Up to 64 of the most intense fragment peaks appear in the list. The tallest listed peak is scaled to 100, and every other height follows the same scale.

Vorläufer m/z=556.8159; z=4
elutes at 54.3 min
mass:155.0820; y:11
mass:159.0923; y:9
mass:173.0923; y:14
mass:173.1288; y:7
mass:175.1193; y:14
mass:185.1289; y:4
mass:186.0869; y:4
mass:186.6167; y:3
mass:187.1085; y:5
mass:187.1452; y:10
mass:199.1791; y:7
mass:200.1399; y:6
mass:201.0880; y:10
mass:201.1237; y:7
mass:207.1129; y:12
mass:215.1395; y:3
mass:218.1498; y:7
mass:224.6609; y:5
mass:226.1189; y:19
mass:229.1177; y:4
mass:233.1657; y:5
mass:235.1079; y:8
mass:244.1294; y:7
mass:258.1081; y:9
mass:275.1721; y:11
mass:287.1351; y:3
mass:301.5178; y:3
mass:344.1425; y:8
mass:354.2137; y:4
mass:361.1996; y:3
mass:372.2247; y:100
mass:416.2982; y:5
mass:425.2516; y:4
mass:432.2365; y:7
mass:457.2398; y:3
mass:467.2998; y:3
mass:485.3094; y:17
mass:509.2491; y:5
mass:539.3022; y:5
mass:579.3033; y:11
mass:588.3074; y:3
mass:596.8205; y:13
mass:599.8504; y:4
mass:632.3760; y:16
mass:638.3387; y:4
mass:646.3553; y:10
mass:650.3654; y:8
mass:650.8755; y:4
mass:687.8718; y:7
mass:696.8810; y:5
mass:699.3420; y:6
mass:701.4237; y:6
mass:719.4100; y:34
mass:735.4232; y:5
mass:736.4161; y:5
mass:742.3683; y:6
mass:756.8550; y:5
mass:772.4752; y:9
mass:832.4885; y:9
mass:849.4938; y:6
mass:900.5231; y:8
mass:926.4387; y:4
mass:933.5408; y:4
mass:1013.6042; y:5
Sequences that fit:
* KAHGDKVILDDVTLSFLPGAK [near certain]
Modifications: none | Cleavages seen: 14 of 20 | Protein: Energy-dependent translational throttle protein EttA (ettA, A0ABY6I5B5) | Location: 13-33 | Organism: Streptomyces peucetius | Measured neutral mass: 2223.234 Da
Identified fragments: 372.2247: y4 | 719.4100: y7 | 226.1189: internal-PGA | 485.3094: y5 | 632.3760: y6 | 596.8205: b11²⁺ | 207.1129: internal-SF-CO | 155.0820: internal-PG | 275.1721: y3 | 187.1452: internal-TL-CO | 646.3553: b12²⁺ | 832.4885: y8 | 235.1079: internal-SF | 687.8718: b13-H2O²⁺ | 218.1498: y2 | 201.1237: y2-NH3 | 244.1294: internal-DK | 200.1399: b2 | 849.4938: b8 | 509.2491: b5 | 696.8810: b13²⁺ | 539.3022: b10²⁺ | 736.4161: b7 | 354.2137: y4-H2O | 229.1177: internal-LD | 425.2516: b8²⁺ | 933.5408: y9 | 186.6167: y4²⁺ | 588.3074: b11-NH3²⁺ | 215.1395: internal-TL

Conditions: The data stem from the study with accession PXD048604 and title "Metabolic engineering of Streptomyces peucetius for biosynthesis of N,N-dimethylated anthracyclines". organism=Streptomyces peucetius subsp. caesius. Protease used: trypsin. Instrument used: Q Exactive HF. Fragmentation used: HCD.